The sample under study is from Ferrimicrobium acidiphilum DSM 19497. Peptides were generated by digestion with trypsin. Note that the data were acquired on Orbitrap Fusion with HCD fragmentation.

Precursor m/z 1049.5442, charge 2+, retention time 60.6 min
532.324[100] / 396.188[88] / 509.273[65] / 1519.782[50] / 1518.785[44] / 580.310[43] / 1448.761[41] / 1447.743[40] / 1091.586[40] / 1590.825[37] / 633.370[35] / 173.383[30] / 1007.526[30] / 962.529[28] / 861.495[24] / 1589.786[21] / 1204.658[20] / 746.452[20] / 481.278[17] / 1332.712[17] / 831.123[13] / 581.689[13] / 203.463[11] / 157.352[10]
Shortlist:
1) (pyro)-QGVAGLAADQLETDLTPLFR (confidence 99%)
Formula: C93H148N24O31; Calculated monoisotopic mass: 2097.0742 Da; Error: -0.2 ppm; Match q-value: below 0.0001; From protein: Large ribosomal subunit assembly factor BipA (typA, A0A0D8FY38); Protein positions: 169-188; Organism: Ferrimicrobium acidiphilum; Measured neutral mass: 2097.074 Da; Order not shown by the fragments: Q1-G5, P17-R20
Fragment assignments: y4 = 532.324; y5 = 633.370; y6 = 746.452; y7 = 861.495; y8 = 962.529; y9 = 1091.586; y10 = 1204.658; y11 = 1332.712; y12 = 1447.743; y13 = 1518.785; b5 = 396.188; b6 = 509.273; b7 = 580.310; b11 = 1007.526; a6 = 481.278; y13 isotope = 1519.782